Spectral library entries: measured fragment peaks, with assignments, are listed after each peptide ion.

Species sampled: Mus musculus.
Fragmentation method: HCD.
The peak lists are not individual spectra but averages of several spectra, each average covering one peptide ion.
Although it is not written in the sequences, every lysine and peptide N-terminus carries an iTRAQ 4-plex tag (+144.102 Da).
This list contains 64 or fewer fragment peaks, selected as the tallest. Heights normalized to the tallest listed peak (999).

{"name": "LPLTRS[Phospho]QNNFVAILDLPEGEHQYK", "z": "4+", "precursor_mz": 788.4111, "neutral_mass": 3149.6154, "mz_values": [110.072,120.081,136.076,138.055,145.109,157.133,163.120,183.149,185.128,199.108,201.123,227.102,229.118,230.198,258.193,284.124,291.215,342.203,360.201,413.167,413.239,453.233,454.279,496.221,520.767,555.758,557.773,564.326,565.312,566.281,569.755,575.827,582.337,605.820,619.289,622.823,624.815,635.366,649.360,654.808,678.283,680.337,684.353,698.349,698.893,719.395,734.412,736.880,743.420,747.883,763.920,764.167,783.402,790.955,791.469,839.942,905.011,905.472,953.993,1034.502,1131.556,1244.640,1359.664,1472.749], "intensity_values": [185,304,73,62,999,82,67,73,116,87,60,149,71,339,430,71,336,145,199,86,143,167,367,74,68,75,63,88,188,877,89,121,173,82,58,323,158,93,240,102,70,72,131,228,193,266,335,92,64,198,103,113,354,75,59,70,163,277,75,105,730,68,90,60], "assignment": ["imm H","imm F","imm Y","","tag ion","int. AI-CO","","","int. AI","int. PE-CO","int. LD-CO","int. PE","int. LD","a(1)","b(1)","int. PEG","y(1)","int. ILD","y(4) 2+","int. PEGE","int. AILD","y(6) 2+","y(2)","","","","y(8)-NH3 2+","y(3)-H2O","y(3)-NH3","y(8) 2+","","b(9)-H3PO4 2+","y(3)","","","y(9) 2+","b(9) 2+","","b(10)-H3PO4 2+","","int. PEGEHQ","y(10) 2+","","b(10) 2+","b(11)-H3PO4 2+","y(4)","b(12)-H3PO4 2+","y(11) 2+","","b(11) 2+","prec-H3PO4 4+","prec-H3PO4 4+ 13C","b(12) 2+","b(13)-H3PO4 2+","b(13)-H3PO4 2+ 13C","b(13) 2+","b(15)-H3PO4 2+","","b(15) 2+","y(7)","y(8)","y(9)","y(10)","y(11)"]}
Conf.: highly likely, 90%
Alternative assignments: LPLT[Phospho]RSQNNFVAILDLPEGEHQYK (less likely, 10%)